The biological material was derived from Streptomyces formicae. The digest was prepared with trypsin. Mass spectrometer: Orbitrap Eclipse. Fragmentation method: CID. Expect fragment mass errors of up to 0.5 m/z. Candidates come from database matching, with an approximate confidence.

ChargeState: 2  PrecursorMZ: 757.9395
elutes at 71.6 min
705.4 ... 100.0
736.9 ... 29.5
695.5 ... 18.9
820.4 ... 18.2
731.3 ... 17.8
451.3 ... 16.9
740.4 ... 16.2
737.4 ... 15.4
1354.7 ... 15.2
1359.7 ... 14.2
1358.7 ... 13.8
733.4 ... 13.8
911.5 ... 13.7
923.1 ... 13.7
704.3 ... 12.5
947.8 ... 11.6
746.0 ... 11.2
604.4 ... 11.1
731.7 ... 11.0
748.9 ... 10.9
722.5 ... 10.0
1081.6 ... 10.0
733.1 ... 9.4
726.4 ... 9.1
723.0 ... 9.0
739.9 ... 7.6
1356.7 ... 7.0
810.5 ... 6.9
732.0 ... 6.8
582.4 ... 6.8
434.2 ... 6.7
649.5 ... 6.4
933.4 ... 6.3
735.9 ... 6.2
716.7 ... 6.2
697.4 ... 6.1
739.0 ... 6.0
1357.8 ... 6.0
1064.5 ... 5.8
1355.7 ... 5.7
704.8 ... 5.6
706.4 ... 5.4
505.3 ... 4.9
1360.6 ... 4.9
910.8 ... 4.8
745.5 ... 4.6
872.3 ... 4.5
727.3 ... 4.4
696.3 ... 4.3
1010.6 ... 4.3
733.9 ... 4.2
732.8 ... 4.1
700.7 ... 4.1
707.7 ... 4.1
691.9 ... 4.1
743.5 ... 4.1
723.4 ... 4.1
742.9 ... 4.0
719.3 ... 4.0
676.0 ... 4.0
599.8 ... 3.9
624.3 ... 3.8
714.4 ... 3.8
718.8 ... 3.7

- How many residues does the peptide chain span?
  8 residues long.

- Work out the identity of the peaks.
  451.3: y1 +K(+304.21), 582.4: y2 +M, 695.5: y3 +L, 810.5: y4 +D, 911.5: y5 +T, 1010.6: y6 +V, 1081.6: y7 +A, 505.3: b2 +(+304.21)-EA, 604.4: b3 +V, 705.4: b4 +T, 820.4: b5 +D, 933.4: b6 +L, 1064.5: b7 +M, 748.9: precursor-H2O(2+), 706.4: b4 M+1

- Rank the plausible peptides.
  (+304.21)-EAVTDLMK(+304.21)
Estimated probability: 99%

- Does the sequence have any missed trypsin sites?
  Missed cleavages: none.

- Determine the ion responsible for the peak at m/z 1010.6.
  The ion y6 gives the peak at m/z 1010.6; it corresponds to the last 6 residues (VTDLMK), charge 1+.

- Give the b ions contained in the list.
  b2, b3, b4, b5, b6 and b7.